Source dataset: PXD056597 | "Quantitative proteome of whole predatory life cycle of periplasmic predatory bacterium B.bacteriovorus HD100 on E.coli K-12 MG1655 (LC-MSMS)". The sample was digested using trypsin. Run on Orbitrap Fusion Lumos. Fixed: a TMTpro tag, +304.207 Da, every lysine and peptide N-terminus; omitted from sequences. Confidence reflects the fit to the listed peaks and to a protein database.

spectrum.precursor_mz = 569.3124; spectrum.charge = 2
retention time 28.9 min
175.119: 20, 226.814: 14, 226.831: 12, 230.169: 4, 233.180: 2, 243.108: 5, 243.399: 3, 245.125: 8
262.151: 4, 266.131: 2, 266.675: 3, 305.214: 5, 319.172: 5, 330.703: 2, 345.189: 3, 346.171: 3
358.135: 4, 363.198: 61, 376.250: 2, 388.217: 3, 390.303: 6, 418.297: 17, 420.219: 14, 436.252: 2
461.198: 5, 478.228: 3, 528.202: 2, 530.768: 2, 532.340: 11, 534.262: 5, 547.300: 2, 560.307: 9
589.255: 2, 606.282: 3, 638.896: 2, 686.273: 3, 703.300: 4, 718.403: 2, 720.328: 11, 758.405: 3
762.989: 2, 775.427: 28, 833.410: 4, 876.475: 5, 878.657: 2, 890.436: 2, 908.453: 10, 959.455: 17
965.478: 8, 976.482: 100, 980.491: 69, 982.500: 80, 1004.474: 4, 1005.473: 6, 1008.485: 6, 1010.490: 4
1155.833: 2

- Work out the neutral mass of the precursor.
  1136.610 Da. Working: subtract the proton mass 1.00728 from the m/z, then multiply by 2.

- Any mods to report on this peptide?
  The answer is no.

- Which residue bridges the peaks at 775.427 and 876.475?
  Between the peaks lies a gap of 101.048, matching threonine (T), for which the residue mass is 101.048.

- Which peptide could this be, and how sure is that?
  INQDTSR, probability 0.99

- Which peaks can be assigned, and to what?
  175.119 [y1] | 245.125 [y2-NH3] | 262.151 [y2] | 305.214 [tag ion] | 345.189 [y3-H2O] | 346.171 [y3-NH3] | 358.135 [int. NQD] | 363.198 [y3] | 390.303 [a1] | 418.297 [b1] | 461.198 [y4-NH3] | 478.228 [y4] | 532.340 [b2] | 560.307 [p-H2O++] | 589.255 [y5-NH3] | 606.282 [y5] | 703.300 [y6-NH3] | 720.328 [y6] | 758.405 [b4-NH3] | 775.427 [b4] | 876.475 [b5]